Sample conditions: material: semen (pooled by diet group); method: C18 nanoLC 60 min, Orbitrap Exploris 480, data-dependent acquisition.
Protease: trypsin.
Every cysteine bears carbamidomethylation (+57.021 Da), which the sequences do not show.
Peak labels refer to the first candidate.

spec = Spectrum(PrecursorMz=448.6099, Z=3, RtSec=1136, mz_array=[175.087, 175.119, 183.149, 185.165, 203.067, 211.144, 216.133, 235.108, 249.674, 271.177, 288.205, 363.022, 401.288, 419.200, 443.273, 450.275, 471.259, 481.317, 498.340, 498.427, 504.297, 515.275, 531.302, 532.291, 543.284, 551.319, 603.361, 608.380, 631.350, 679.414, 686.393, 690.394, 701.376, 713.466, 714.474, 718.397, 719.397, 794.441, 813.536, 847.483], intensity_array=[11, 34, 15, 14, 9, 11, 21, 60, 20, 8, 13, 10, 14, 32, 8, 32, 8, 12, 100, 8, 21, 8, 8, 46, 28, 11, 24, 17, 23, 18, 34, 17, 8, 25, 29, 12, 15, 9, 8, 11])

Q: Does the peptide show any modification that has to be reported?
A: No modifications to list.

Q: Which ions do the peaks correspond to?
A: 175.119 is y1; 288.205 is y2; 401.288 is y3; 498.340 is y4; 249.674 is y4++; 713.466 is y6; 419.200 is b3; 532.291 is b4; 631.350 is b5; 718.397 is b6; 271.177 is y2-NH3; 481.317 is y4-NH3; 504.297 is a4; 603.361 is a5; 690.394 is a6; 183.149 is internal-PI-CO; 211.144 is internal-PI; 216.133 is internal-SK

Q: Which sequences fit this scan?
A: RDFIVSKPILR, 99%

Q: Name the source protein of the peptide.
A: WAP domain-containing protein (M3Z1Q1, Mustela putorius), residues 34 to 44; it is shared, with other genes numbering 1.

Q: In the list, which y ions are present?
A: y1, y2, y3, y4 and y6.